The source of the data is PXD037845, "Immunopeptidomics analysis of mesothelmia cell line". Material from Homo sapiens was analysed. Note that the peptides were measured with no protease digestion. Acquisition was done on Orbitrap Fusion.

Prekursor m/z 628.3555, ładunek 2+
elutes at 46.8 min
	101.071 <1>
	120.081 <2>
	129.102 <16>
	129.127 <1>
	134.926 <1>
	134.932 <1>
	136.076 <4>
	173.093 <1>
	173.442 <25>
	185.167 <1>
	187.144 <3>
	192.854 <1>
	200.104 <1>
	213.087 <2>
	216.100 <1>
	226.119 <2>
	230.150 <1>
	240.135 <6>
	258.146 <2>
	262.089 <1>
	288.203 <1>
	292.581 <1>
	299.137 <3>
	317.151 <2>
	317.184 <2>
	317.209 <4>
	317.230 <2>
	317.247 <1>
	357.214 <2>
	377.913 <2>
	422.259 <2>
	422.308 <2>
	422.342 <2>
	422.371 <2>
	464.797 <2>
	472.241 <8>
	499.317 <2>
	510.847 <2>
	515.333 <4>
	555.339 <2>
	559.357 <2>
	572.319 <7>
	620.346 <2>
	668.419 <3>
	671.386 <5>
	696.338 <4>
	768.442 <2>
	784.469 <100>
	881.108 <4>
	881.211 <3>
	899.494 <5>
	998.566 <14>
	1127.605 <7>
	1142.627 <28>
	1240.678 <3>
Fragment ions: 101.071 (Q immonium), 213.087 (DP internal), 226.119 (PQ internal), 230.150 (a2), 240.135 (b2-H2O), 258.146 (b2), 357.214 (b3), 472.241 (b4), 559.357 (y5), 784.469 (y7), 899.494 (y8), 998.566 (y9), 1127.605 (y10)
Suggested sequence: KEVDPQGLRTI [very strong]
Modified residues: none
Theoretical neutral mass: 1254.6932 Da
Share of listed intensity explained: 49%
Bonds covered: 5 of 10
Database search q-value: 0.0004